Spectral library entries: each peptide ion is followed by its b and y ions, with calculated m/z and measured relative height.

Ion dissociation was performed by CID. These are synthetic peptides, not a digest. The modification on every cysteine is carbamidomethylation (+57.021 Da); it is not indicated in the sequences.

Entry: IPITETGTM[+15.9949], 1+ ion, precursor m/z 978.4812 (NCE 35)
m/z 324.122 (56) y3
m/z 425.170 (314) y4
m/z 554.213 (730) y5
m/z 655.366 (999) b6
m/z 712.388 (270) b7
m/z 768.344 (112) y7
m/z 813.435 (550) b8
m/z 865.397 (382) y8

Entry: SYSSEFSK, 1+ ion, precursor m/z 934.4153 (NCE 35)
m/z 338.135 (90) b3
m/z 381.213 (899) y3
m/z 425.167 (40) b4
m/z 510.256 (220) y4
m/z 554.209 (200) b5
m/z 597.288 (460) y5
m/z 684.320 (999) y6
m/z 701.278 (210) b6
m/z 788.310 (180) b7
m/z 847.383 (80) y7

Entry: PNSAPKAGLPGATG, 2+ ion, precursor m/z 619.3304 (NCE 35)
m/z 212.103 (70) b2
m/z 299.135 (60) b3
m/z 370.172 (200) b4
m/z 402.198 (749) y5
m/z 467.225 (190) b5
m/z 470.267 (20) y11^2
m/z 495.772 (50) b11^2
m/z 513.783 (40) y12^2
m/z 515.282 (30) y6
m/z 531.291 (250) b12^2
m/z 570.804 (70) y13^2
m/z 572.304 (40) y7
m/z 581.814 (350) b13^2
m/z 595.320 (160) b6
m/z 643.341 (30) y8
m/z 666.357 (20) b7
m/z 723.378 (30) b8
m/z 836.462 (999) b9
m/z 868.489 (519) y10
m/z 933.515 (20) b10
m/z 939.526 (100) y11
m/z 990.537 (20) b11
m/z 1026.558 (130) y12
m/z 1061.574 (150) b12
m/z 1140.601 (20) y13

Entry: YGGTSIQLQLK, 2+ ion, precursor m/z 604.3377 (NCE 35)
m/z 221.092 (136) b2
m/z 260.197 (182) y2
m/z 278.114 (79) b3
m/z 371.745 (114) y6^2
m/z 379.161 (148) b4
m/z 388.255 (227) y3
m/z 415.261 (23) y7^2
m/z 466.193 (91) b5
m/z 494.295 (114) y9^2
m/z 501.340 (534) y4
m/z 522.806 (57) y10^2
m/z 579.277 (136) b6
m/z 629.398 (965) y5
m/z 707.336 (159) b7
m/z 742.482 (579) y6
m/z 820.420 (148) b8
m/z 829.514 (999) y7
m/z 930.562 (307) y8
m/z 948.479 (170) b9
m/z 987.583 (340) y9
m/z 1044.605 (284) y10
m/z 1061.563 (193) b10

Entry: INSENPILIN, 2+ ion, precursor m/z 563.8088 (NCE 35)
m/z 228.134 (343) b2
m/z 246.145 (687) y2
m/z 359.229 (500) y3
m/z 444.209 (187) b4
m/z 472.313 (62) y4
m/z 569.366 (31) y5
m/z 655.305 (62) b6
m/z 683.409 (62) y6
m/z 768.389 (250) b7
m/z 881.473 (562) b8
m/z 899.483 (562) y8
m/z 994.557 (999) b9
m/z 1013.526 (62) y9

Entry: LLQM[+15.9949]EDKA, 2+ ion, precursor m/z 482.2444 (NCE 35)
m/z 218.150 (80) y2
m/z 227.175 (350) b2
m/z 333.177 (110) y3
m/z 355.234 (140) b3
m/z 369.160 (370) y6^2
m/z 425.702 (140) y7^2
m/z 437.721 (130) b7^2
m/z 462.219 (70) y4
m/z 502.269 (130) b4
m/z 609.255 (280) y5
m/z 631.312 (120) b5
m/z 737.313 (999) y6
m/z 746.339 (280) b6
m/z 850.398 (90) y7
m/z 874.434 (30) b7

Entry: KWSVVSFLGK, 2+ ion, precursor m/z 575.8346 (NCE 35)
m/z 204.134 (50) y2
m/z 315.182 (70) b2
m/z 317.218 (40) y3
m/z 375.231 (10) y7^2
m/z 402.214 (20) b3
m/z 418.747 (20) y8^2
m/z 464.287 (40) y4
m/z 501.282 (40) b4
m/z 502.782 (50) b9^2
m/z 511.787 (20) y9^2
m/z 551.319 (170) y5
m/z 600.350 (40) b5
m/z 650.387 (180) y6
m/z 687.382 (20) b6
m/z 749.456 (120) y7
m/z 834.451 (50) b7
m/z 836.488 (829) y8
m/z 947.535 (100) b8
m/z 1004.556 (90) b9
m/z 1022.567 (999) y9

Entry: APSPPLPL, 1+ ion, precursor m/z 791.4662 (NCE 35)
m/z 229.155 (20) y2
m/z 439.292 (20) y4
m/z 536.344 (999) y5
m/z 563.319 (689) b6
m/z 623.376 (130) y6
m/z 660.372 (30) b7
m/z 720.429 (20) y7

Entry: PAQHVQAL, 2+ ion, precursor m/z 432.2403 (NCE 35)
m/z 132.102 (60) y1
m/z 169.097 (40) b2
m/z 203.139 (180) y2
m/z 267.145 (30) b5^2
m/z 297.156 (60) b3
m/z 331.198 (769) y3
m/z 366.693 (999) b7^2
m/z 533.283 (310) b5
m/z 567.325 (40) y5
m/z 661.342 (330) b6
m/z 695.383 (50) y6
m/z 732.379 (130) b7
m/z 766.421 (40) y7